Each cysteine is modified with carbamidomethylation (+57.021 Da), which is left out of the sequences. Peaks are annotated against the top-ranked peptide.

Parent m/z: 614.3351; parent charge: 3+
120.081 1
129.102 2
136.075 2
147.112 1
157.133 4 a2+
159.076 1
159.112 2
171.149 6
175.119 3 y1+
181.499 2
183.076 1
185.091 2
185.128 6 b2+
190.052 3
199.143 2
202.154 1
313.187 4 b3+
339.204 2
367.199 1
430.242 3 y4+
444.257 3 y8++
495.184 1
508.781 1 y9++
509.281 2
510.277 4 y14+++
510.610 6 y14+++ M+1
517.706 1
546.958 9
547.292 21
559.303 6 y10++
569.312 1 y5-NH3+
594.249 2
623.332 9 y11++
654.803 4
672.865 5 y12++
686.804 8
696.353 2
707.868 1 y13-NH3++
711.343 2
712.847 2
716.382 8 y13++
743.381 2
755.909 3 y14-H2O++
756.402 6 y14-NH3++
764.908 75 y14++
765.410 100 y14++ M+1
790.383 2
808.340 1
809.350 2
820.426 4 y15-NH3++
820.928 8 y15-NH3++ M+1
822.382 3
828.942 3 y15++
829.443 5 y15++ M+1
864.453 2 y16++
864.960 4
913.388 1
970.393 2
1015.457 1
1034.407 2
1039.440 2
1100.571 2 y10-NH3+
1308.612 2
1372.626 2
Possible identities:
1. LAQPSVQTESTLRPASR: confident, 99%
Modifications: none; Mass error: +1.7 ppm; Explained intensity: 72%; Cleavages seen: 11 of 16; From protein: Zinc finger (CCCH type) motif-containing protein (TGME49_311100, A0A125YUW3); Protein's organism: Toxoplasma gondii; Observed mass: 1839.983 Da; Order taken from the database: S10-R13, P14-S16

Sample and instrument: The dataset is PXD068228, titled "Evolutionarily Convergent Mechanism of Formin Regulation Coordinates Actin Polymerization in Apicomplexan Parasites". The sample material stems from Toxoplasma gondii ME49. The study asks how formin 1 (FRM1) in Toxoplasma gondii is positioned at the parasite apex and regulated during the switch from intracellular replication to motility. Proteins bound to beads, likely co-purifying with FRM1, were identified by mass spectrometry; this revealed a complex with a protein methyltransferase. Conditions of this sample: strain: ME49; extract: in-gel tryptic digest. The protease used was trypsin. Instrument for these spectra: Orbitrap Eclipse.